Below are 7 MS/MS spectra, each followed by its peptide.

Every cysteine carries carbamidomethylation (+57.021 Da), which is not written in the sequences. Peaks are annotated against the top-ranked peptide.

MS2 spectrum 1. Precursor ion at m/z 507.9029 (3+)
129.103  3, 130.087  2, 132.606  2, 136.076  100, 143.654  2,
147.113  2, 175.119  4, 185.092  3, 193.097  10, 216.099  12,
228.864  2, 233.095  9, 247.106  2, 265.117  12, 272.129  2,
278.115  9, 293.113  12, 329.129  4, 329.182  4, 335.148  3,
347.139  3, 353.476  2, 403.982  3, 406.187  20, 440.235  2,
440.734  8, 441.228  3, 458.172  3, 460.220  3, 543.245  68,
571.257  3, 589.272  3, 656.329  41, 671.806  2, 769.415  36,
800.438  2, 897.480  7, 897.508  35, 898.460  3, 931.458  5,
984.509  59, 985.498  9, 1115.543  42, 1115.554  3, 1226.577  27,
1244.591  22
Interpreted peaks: {"imm. Y": 136.08, "y4": 543.25, "y8": 984.51, "y9": 1115.54, "y5": 656.33, "y6": 769.42, "y10-18": 1226.58, "y10": 1244.59, "y3": 406.19, "internal SQ": 216.10, "internal YE-28": 265.12, "internal YE": 293.11, "b3": 278.12, "y7-17^2": 440.73, "y7": 897.48, "internal MSQ-18": 329.13, "y1": 175.12, "internal SQL": 329.18, "internal MSQ": 347.14, "y2": 335.15, "internal MSQL": 460.22, "y4^2": 272.13}
Assignment: GGYEMSQLIHACR (confidence 0.99)
Formula: C63H100N20O20S2 | Theoretical neutral mass: 1520.6864 Da | Explained intensity: 81% | Cleavages seen: 10 of 12

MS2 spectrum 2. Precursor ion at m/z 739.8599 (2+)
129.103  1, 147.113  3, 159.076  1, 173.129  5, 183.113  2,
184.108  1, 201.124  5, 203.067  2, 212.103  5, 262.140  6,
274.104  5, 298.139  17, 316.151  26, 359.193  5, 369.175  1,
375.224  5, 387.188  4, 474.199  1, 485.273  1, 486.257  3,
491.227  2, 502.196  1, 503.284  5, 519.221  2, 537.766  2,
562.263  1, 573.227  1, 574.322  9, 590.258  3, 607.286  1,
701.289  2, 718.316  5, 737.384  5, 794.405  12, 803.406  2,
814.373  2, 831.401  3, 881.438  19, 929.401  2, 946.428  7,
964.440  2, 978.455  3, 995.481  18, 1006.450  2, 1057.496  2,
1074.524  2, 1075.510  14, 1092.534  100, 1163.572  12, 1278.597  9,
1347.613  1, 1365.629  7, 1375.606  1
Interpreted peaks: {"y10": 1092.53, "b3": 316.15, "y8": 881.44, "y9": 995.48, "b3-18": 298.14, "y10-17": 1075.51, "y7": 794.41, "y11": 1163.57, "y5": 574.32, "y12": 1278.60, "y13": 1365.63, "y2": 262.14, "y4": 503.28, "y3": 375.22, "a4": 359.19, "internal SDA": 274.10, "internal PN": 212.10, "b2": 201.12, "a2": 173.13, "y6": 737.38, "b4": 387.19, "y9-17": 978.46, "internal PNSGYA": 590.26, "y4-17": 486.26, "y1": 147.11, "y10-18^2": 537.77, "y10-18": 1074.52, "internal SD": 203.07, "internal PNSGY": 519.22, "b2-18": 183.11, "b4-18": 369.18, "y4-18": 485.27, "y13-18": 1347.61, "y1-18": 129.10, "internal PN-28": 184.11}
Assignment: LSDAPNSGYAQLDK (confidence 0.99)
Formula: C63H99N17O24 | Theoretical neutral mass: 1477.7049 Da | Explained intensity: 90% | Cleavages seen: 13 of 13

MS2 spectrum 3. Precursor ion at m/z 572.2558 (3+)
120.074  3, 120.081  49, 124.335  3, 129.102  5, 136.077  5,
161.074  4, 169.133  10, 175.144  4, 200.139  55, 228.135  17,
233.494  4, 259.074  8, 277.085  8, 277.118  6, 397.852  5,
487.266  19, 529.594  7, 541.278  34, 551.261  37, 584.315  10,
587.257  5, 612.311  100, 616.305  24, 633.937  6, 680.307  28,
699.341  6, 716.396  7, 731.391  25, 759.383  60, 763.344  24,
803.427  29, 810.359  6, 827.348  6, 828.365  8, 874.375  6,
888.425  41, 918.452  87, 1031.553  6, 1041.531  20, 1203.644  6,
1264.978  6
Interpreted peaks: {"b6": 612.31, "b7": 759.38, "imm. F": 120.08, "b8": 888.43, "y4": 551.26, "b5": 541.28, "y5": 680.31, "a7": 731.39, "y6-64": 763.34, "y5-64": 616.31, "y4-64": 487.27, "a6": 584.32, "internal EM[+15.9949]": 277.09, "internal EM[+15.9949]-18": 259.07, "y6": 827.35, "internal FE": 277.12}
Assignment: RPASEAFEM[+15.9949]ETQM[+15.9949]R (confidence 0.90)
Formula: C69H111N21O26S2 | Theoretical neutral mass: 1713.7451 Da | Explained intensity: 60% | Cleavages seen: 6 of 13

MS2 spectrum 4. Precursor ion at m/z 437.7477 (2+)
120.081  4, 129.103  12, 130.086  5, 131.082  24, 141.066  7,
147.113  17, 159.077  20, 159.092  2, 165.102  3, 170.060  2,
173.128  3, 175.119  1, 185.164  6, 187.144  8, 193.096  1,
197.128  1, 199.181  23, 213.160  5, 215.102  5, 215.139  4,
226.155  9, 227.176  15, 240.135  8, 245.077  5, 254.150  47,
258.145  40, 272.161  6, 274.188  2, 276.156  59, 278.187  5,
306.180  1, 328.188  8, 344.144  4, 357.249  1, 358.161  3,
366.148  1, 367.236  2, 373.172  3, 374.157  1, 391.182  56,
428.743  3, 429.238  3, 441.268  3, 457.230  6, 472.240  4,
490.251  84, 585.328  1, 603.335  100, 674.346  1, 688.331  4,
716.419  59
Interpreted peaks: {"y5": 603.34, "y4": 490.25, "y6": 716.42, "y2": 276.16, "y3": 391.18, "b3-18": 254.15, "y2-18": 258.15, "a2": 131.08, "internal LL-28": 199.18, "b2": 159.08, "y1": 147.11, "internal LL": 227.18, "y1-18": 129.10, "internal LVD": 328.19, "internal TL-28": 187.14, "b2-18": 141.07, "b3": 272.16, "internal LV-28": 185.16, "internal LVDE": 457.23, "internal LV": 213.16, "internal DE": 245.08, "y1-17": 130.09, "internal VD": 215.10, "internal VDE": 344.14, "y4-18": 472.24, "internal TL": 215.14, "y3-18": 373.17, "precursor-17^2": 429.24, "internal LLVD": 441.27, "precursor-18^2": 428.74, "b4-18": 367.24, "internal TL-18": 197.13, "y3-17": 374.16, "y5-18": 585.33}
Assignment: GTLLVDEK (confidence 0.99)
Formula: C38H67N9O14 | Theoretical neutral mass: 873.4807 Da | Explained intensity: 93% | Cleavages seen: 6 of 7

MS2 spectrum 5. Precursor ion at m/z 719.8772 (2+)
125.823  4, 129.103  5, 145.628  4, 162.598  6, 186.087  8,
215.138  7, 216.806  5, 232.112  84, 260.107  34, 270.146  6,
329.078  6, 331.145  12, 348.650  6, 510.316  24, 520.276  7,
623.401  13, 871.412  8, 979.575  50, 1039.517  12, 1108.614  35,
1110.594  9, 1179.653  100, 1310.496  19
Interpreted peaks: {"y10": 1179.65, "a2": 232.11, "y8": 979.58, "y9": 1108.61, "b2": 260.11, "y4": 510.32, "y5": 623.40, "b3": 331.15}
Assignment: CVAENEIIHVVR (confidence 0.90)
Formula: C61H103N19O19S | Theoretical neutral mass: 1437.7398 Da | Explained intensity: 76% | Cleavages seen: 5 of 11

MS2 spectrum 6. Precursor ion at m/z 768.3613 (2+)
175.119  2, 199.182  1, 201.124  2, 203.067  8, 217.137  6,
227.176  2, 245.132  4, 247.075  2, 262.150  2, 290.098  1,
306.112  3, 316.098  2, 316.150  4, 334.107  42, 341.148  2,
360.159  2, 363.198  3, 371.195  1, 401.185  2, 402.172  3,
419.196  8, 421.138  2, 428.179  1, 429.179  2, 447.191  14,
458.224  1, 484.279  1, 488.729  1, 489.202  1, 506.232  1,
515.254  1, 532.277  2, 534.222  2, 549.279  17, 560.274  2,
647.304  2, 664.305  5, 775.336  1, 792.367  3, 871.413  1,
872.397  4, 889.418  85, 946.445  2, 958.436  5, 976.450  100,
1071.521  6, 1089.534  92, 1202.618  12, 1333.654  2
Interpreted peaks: {"y8": 976.45, "y9": 1089.53, "y7": 889.42, "b3": 334.11, "y4": 549.28, "b4": 447.19, "y10": 1202.62, "b2": 203.07, "a4": 419.20, "y9-18": 1071.52, "internal MI-28": 217.14, "y5": 664.31, "y8-18": 958.44, "internal MI": 245.13, "y7-17": 872.40, "y6": 792.37, "a3": 306.11, "y3": 363.20, "y1": 175.12, "b3-18": 316.10, "b5": 560.27, "a5": 532.28, "internal LS": 201.12, "y11": 1333.65, "internal PQD": 341.15, "internal DMI": 360.16, "b6": 647.30, "y2": 262.15, "internal DM": 247.08, "internal IL": 227.18, "b4-18": 429.18, "internal IL-28": 199.18, "internal SPQD": 428.18, "y8^2": 488.73, "y6-17": 775.34, "y7-18": 871.41}
Assignment: SDMILSPQDWTSR (confidence 0.99)
Formula: C65H102N18O23S | Theoretical neutral mass: 1534.7086 Da | Explained intensity: 95% | Cleavages seen: 11 of 12

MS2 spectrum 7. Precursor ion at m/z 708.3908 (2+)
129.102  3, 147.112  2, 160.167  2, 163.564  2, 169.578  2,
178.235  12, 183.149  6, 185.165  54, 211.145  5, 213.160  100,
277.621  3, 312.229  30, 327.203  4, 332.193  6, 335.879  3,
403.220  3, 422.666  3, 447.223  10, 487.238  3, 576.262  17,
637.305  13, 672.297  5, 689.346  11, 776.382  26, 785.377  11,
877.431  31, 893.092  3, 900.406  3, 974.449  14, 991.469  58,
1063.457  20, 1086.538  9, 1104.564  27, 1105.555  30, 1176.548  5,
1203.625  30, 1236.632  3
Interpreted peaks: {"b2": 213.16, "y9": 991.47, "a2": 185.17, "y8": 877.43, "y11": 1203.63, "b3": 312.23, "y10": 1104.56, "y7": 776.38, "y5": 576.26, "y9-17": 974.45, "y6": 689.35, "y4": 447.22, "y10-18": 1086.54, "y3": 332.19, "internal VLN": 327.20, "y9-18^2": 487.24, "y1-18": 129.10, "y1": 147.11}
Assignment: VLVLNTSIEDNAK (confidence 0.99)
Formula: C61H106N16O22 | Theoretical neutral mass: 1414.7668 Da | Explained intensity: 76% | Cleavages seen: 10 of 12

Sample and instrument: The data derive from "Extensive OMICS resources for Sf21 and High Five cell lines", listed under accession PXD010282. Species listed for the study: Spodoptera frugiperda and Trichoplusia ni. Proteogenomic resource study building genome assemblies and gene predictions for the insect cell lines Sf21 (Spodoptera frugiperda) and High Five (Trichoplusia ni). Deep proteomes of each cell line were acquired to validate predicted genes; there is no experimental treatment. Proteolysis: trypsin. Where isotope peaks gave a fragment's charge, it was converted to its singly charged m/z.